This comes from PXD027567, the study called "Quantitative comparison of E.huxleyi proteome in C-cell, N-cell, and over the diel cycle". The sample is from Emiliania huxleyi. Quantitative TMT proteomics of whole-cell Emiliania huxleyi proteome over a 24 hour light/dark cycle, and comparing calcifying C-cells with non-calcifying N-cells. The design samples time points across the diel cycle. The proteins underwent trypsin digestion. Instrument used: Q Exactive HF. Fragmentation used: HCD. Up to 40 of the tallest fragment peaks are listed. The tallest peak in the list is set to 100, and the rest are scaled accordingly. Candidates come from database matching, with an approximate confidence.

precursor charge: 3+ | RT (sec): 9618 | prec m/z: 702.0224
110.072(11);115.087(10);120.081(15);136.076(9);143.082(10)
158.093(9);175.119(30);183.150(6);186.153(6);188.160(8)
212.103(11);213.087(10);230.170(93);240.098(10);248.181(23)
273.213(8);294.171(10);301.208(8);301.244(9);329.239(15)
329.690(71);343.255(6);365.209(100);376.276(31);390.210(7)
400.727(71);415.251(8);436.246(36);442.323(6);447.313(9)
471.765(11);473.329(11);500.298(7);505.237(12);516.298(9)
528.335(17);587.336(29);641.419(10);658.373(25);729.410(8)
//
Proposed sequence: [TMT6plex]-GSAAAAAAAAAAEAESVSNER
Chance of being right: 90%
Modified residues: a TMT 6/10/11-plex tag on the N-terminus | Precursor mass error: +2.8 ppm | Explained intensity: 27% | Species: Emiliania huxleyi | Residues the ladder does not order: G1-A4, A8-V17, S18-E20
Ions assigned:
175.119 y1
505.237 y4
516.298 b4
587.336 b5
658.373 b6
729.410 b7
158.093 y1-NH3
230.170 intact tag